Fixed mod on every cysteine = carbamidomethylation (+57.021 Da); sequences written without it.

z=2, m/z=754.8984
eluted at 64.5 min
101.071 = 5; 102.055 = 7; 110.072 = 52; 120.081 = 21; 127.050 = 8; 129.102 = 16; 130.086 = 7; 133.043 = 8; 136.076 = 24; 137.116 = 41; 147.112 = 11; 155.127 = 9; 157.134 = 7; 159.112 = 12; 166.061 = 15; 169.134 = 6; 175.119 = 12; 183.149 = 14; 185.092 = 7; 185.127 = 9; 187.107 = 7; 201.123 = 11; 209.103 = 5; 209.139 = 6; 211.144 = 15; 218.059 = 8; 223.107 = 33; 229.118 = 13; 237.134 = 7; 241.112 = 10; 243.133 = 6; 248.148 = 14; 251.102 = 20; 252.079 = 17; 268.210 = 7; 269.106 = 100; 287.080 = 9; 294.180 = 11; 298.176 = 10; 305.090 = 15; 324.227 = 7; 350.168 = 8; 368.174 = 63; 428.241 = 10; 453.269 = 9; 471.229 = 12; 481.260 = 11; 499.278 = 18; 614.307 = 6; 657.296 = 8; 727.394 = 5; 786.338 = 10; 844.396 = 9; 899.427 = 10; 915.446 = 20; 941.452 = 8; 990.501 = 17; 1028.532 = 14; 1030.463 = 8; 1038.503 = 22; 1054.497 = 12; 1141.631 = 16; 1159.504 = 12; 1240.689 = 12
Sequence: MHVLLGMLDACIK(+8)
Conf.: 99%
Other contenders: nothing close
Modified residues: a heavy SILAC label on K13
Elemental formula: C59[13C]6H113N15[15N]2O17S3
Calculated monoisotopic mass: 1507.7804 Da
Intensity explained: 43%
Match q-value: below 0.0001
Source protein: Tyrosine-protein kinase BAZ1B (BAZ1B, Q9UIG0)
Species: Homo sapiens
Observed mass: 1507.782 Da
Residues whose order the peaks leave open: M1-H2, G6-M7
Explained peaks: 155.13 (y_1) | 268.21 (y_2) | 428.24 (y_3) | 499.28 (y_4) | 614.31 (y_5) | 727.39 (y_6) | 915.45 (y_8) | 1028.53 (y_9) | 1141.63 (y_10) | 1240.69 (y_11) | 269.11 (b_2) | 368.17 (b_3) | 481.26 (b_4) | 137.12 (y_1-H2O) | 350.17 (b_3-H2O) | 241.11 (a_2) | 110.07 (imm H) | 133.04 (imm C(cam))

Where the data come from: The sample was sourced from Homo sapiens. Conditions of this sample: strain: HEK293T; material: nuclear extract pull-down; extract: mononucleosome pull-down, in-gel digest; bait: H2AK119ub1 mononucleosome and unmodified H2A mononucleosome mixed. Digestion was done with trypsin. Fragmentation by HCD; spectra measured on Q Exactive.